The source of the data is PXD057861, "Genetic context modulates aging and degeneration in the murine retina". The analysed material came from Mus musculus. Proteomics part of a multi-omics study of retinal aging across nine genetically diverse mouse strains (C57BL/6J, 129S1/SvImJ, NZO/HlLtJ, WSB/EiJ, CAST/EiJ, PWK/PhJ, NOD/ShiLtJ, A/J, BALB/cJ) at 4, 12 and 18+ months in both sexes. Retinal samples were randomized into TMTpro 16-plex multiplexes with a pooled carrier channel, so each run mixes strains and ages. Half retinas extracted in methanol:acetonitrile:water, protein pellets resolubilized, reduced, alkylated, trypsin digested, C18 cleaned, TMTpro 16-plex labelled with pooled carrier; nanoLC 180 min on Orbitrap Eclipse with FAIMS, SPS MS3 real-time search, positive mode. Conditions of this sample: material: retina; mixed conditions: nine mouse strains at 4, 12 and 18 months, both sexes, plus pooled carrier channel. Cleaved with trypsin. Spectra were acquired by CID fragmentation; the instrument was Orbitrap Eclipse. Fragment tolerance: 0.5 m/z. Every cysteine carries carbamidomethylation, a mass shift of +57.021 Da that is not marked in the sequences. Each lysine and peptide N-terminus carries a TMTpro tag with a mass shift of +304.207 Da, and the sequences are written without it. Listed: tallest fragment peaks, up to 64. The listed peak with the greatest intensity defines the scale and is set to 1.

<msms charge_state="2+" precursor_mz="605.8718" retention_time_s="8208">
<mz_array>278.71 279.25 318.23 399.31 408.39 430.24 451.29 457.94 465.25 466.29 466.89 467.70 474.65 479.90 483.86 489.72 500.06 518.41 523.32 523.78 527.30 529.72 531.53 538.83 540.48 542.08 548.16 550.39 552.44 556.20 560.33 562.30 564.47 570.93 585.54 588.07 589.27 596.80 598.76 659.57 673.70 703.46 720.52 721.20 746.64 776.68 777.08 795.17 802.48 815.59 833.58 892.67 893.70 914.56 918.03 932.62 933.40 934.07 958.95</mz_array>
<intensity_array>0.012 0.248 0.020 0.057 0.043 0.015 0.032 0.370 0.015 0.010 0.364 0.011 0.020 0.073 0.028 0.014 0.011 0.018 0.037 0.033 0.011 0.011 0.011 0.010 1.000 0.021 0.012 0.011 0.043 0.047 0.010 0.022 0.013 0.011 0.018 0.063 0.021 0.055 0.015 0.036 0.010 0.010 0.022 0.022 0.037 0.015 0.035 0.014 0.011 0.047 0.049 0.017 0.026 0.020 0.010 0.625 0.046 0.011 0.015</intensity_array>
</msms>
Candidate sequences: {"ALGISSVFL": "almost certain"}
Formula: C51[13C]7H96N10[15N]2O15
Calculated mass: 1209.7294 Da
Precursor mass error: -0.3 ppm
Cleavages seen: 4 of 8
Source protein: Phakinin (Bfsp2, Q6NVD9)
Species: Mus musculus
Neutral mass: 1209.729 Da
Order not fixed by the main ion series: A1-I4, F8-L9
Peak labels:
279.25 y2
552.44 y5
659.57 b4
746.64 b5
815.59 b6-18
833.58 b6
914.56 b7-18
932.62 b7